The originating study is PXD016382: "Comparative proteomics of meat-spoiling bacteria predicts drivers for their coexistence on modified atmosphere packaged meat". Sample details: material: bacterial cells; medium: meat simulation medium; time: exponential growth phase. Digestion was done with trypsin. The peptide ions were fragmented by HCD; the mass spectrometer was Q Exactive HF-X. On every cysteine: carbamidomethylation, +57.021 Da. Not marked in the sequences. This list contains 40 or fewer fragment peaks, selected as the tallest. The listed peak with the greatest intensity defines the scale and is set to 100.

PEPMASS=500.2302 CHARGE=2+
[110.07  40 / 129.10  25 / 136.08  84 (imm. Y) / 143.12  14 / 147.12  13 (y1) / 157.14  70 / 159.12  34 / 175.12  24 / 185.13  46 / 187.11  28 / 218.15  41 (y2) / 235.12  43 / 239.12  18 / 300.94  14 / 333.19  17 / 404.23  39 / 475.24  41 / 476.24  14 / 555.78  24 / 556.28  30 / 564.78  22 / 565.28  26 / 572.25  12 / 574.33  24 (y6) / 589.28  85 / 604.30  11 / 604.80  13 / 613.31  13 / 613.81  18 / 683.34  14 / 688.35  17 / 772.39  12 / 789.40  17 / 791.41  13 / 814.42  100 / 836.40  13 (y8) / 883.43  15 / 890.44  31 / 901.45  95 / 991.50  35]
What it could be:
  YN[+0.9840]M[+15.9949]VAADAK [outside chance]
Neutral mass: 998.446 Da